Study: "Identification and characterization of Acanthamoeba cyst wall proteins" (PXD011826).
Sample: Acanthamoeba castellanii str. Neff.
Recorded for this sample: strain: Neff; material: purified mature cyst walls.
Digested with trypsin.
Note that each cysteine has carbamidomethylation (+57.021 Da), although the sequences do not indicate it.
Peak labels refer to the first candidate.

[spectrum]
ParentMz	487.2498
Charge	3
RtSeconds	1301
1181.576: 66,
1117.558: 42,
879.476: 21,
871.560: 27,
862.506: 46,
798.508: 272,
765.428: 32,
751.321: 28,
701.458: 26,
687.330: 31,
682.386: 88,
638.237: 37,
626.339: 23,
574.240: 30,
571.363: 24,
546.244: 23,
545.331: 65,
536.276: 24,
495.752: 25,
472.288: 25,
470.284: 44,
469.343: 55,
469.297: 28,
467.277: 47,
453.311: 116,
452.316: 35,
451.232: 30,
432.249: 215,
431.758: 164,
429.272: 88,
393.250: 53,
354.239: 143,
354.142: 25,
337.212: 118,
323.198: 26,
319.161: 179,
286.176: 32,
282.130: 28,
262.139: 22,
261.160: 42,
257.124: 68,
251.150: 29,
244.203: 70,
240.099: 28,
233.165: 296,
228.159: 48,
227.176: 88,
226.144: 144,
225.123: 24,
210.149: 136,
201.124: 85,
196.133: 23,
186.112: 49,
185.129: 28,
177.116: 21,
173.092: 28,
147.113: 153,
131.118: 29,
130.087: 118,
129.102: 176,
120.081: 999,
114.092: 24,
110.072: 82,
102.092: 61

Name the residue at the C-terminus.
Lysine, i.e. K.

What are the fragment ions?
  147.113 y1 +K
  262.139 y2 +D
  319.161 y3 +G
  432.249 y4 +L
  545.331 y5 +L
  682.386 y6 +H
  261.160 b2 +FL
  129.102 y1-H2O
  130.087 y1-NH3
  765.428 y7-CH4SO
  1181.576 b10-NH3
  233.165 a2
  227.176 LL internal
  251.150 HL internal
  257.124 QQ internal
  110.072 imm(H)
  120.081 imm(F)

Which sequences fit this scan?
#1 FLQQNM(+15.99)HLLGDK [99%]

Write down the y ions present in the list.
y1, y2, y3, y4, y5 and y6.